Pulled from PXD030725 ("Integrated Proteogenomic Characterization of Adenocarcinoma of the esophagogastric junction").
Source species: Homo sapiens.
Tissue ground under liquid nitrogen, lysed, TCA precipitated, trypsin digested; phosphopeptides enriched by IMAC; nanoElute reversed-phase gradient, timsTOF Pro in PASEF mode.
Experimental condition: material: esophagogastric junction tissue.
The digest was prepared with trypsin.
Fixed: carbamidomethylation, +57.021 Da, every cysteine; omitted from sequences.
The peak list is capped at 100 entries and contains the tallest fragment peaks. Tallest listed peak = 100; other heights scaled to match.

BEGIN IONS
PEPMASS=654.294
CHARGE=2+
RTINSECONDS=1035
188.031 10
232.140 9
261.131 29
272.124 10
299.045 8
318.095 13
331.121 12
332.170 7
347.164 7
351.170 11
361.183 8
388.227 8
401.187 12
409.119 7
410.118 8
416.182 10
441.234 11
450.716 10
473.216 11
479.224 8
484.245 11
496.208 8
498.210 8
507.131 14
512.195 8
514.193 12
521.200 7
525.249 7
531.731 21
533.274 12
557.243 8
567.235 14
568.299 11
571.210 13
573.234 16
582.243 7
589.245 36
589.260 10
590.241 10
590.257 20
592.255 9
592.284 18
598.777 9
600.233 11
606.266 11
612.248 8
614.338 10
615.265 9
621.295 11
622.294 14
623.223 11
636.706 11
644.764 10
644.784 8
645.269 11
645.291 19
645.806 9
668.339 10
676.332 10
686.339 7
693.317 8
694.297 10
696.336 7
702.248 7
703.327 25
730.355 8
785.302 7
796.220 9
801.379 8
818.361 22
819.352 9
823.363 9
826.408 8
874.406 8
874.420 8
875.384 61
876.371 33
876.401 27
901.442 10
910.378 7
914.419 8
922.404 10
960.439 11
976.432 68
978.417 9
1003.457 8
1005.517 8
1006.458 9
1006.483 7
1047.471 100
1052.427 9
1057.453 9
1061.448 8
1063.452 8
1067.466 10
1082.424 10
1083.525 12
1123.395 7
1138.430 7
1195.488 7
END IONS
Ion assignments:
ion	m/z
y2+	232.140
b2+	261.131
b3+	332.170
y3+	347.164
y5-NH3+	573.234
y11-NH3++	589.245
y5+	590.257
precursor-CH4SO++	622.294
precursor-H2O++	645.291
y6+	703.327
y7+	818.361
y8+	875.384
y9+	976.432
y10+	1047.471
Candidate sequences:
1. LM[+15.9949]ATGDLDQDGR | confident
PTMs: oxidation on M2
Calculated monoisotopic mass: 1306.5823 Da
Share of listed intensity explained: 33%
Cleavages seen: 8 of 11
From protein: Plastin-2 (LCP1, P13796)
Position in protein: 57-68
Organism: Homo sapiens
Observed mass: 1306.573 Da
Cleavage: one end was not made by the enzyme